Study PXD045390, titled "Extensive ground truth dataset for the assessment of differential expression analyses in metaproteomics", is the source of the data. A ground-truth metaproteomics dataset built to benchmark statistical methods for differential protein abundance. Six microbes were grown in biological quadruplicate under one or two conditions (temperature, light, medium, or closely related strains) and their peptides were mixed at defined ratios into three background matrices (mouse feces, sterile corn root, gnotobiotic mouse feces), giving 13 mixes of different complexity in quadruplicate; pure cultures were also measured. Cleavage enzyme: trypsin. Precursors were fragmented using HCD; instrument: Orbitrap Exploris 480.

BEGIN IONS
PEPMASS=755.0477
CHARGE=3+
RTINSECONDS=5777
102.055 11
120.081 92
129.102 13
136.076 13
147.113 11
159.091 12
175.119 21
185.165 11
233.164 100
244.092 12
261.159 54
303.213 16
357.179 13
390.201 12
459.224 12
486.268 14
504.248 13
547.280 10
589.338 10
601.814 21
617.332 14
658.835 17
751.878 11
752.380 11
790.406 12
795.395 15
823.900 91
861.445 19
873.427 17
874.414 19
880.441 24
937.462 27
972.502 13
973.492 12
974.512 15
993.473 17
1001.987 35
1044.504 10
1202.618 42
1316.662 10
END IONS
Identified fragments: 175.119 (y1 +R) | 303.213 (y2 +K) | 547.280 (y4 +DE) | 790.406 (y6 +KD) | 861.445 (y7 +A) | 1202.618 (y10 +PML) | 601.814 (y10++) | 1316.662 (y11 +N) | 658.835 (y11++) | 751.878 (y12++ +W) | 795.395 (y13++ +S) | 823.900 (y14++ +G) | 880.441 (y15++ +L) | 937.462 (y16++ +N) | 1001.987 (y17++ +E) | 261.159 (b2 +FL) | 390.201 (b3 +E) | 504.248 (b4 +N) | 617.332 (b5 +L) | 993.473 (y17-NH3++) | 233.164 (a2) | 244.092 (int EN) | 357.179 (int LEN) | 102.055 (imm(E)) | 120.081 (imm(F)) | 159.091 (imm(W)) | 752.380 (y12++ 13C)
Candidates: {"FLENLGSWNPMLAKDDEKR": "99%"}
PTMs: none
Molecular formula: C100H155N27O31S
Calculated mass: 2262.1103 Da
Mass error: +4.8 ppm
Matched intensity: 81%
Backbone bonds with an ion: 13 of 18
Stretches of unproven order: F1-L2, P10-L12, K14-D15, D16-E17